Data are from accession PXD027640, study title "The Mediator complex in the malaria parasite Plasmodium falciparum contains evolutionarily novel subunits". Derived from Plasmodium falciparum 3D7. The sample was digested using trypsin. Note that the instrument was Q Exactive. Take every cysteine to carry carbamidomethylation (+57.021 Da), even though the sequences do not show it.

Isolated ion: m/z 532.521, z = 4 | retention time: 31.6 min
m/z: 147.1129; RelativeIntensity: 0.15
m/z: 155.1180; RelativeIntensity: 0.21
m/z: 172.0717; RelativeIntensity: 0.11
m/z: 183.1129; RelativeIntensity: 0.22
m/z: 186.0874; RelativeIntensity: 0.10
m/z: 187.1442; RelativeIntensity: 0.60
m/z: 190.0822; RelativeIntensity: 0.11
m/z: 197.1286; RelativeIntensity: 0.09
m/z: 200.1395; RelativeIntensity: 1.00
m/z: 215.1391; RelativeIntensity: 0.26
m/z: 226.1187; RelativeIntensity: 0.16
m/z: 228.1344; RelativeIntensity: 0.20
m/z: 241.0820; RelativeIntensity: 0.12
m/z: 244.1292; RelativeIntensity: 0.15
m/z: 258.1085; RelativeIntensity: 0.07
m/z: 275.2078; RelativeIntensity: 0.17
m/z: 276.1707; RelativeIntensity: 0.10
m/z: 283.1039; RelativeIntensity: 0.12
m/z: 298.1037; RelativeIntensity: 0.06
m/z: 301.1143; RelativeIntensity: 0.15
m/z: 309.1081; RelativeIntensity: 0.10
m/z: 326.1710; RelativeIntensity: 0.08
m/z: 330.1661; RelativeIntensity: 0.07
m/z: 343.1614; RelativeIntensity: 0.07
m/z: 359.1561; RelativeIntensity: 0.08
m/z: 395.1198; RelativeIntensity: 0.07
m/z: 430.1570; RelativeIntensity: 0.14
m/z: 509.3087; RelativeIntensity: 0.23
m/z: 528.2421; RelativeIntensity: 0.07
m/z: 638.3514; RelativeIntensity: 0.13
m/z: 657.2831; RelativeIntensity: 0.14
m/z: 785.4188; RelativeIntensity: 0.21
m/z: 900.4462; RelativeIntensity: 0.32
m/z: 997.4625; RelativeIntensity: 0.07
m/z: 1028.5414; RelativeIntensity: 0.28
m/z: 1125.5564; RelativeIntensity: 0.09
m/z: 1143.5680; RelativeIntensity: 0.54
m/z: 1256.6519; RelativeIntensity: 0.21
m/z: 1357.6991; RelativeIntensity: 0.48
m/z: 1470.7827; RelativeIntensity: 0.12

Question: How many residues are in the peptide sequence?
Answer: A total of 18 residues.

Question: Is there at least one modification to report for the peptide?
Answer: The answer is no.

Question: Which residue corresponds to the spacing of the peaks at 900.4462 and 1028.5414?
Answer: The difference is 128.0952, which corresponds to lysine (K), residue mass 128.0950.

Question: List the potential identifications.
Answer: NIDGQEITIDKDFESFKK [0.99]

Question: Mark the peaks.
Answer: [(200.1395, "a2"), (187.1442, "internal IT-CO"), (1143.5680, "y9"), (1357.6991, "y11"), (900.4462, "y7"), (1028.5414, "y8"), (215.1391, "internal IT"), (509.3087, "y4"), (1256.6519, "y10"), (785.4188, "y6"), (228.1344, "b2"), (275.2078, "y2"), (147.1129, "y1"), (244.1292, "internal DK"), (301.1143, "internal DGQ"), (430.1570, "internal DGQE"), (657.2831, "b6"), (638.3514, "y5"), (1470.7827, "y12"), (276.1707, "internal FK"), (186.0874, "internal GQ"), (1125.5564, "y9-H2O"), (197.1286, "internal IT-H2O"), (359.1561, "internal DKD"), (528.2421, "b5"), (343.1614, "b3"), (330.1661, "internal TID"), (258.1085, "internal QE")]

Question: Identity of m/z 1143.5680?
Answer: Peak at m/z 1143.5680, assigned y9: the last 9 residues (DKDFESFKK), charge 1+.